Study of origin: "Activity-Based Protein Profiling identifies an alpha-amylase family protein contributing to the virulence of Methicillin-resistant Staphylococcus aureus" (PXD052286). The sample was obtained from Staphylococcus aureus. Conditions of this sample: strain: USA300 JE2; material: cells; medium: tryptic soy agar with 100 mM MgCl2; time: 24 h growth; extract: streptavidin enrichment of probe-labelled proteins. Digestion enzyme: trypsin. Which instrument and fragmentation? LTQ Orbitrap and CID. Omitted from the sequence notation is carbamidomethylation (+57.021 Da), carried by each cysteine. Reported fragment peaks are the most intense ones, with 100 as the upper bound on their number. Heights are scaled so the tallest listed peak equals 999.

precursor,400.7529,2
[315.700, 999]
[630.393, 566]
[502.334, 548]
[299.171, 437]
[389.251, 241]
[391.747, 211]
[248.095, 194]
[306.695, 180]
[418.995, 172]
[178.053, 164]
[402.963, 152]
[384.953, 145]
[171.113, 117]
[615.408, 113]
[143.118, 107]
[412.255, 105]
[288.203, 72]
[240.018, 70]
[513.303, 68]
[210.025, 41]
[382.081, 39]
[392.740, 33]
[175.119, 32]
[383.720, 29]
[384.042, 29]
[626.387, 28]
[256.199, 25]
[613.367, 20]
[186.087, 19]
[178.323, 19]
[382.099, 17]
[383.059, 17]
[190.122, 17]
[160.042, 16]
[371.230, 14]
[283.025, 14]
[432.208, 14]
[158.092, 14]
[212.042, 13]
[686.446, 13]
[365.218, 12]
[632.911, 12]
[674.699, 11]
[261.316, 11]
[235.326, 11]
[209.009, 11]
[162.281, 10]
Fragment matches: 175.12 = y1 | 288.20 = y2 | 389.25 = y3 | 502.33 = y4 | 630.39 = y5 | 315.70 = y5++ | 171.11 = b2 | 299.17 = b3 | 412.26 = b4 | 513.30 = b5 | 626.39 = b6 | 158.09 = y1-NH3 | 613.37 = y5-NH3 | 306.70 = y5-H2O++ | 143.12 = a2 | 391.75 = precursor-H2O++
Peptide call: GIQITLR - almost certain, 99%
Monoisotopic mass: 799.4916 Da
Bonds covered: 5 of 6
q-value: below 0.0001
Neutral mass: 799.491 Da
Stretches of unproven order: G1-I2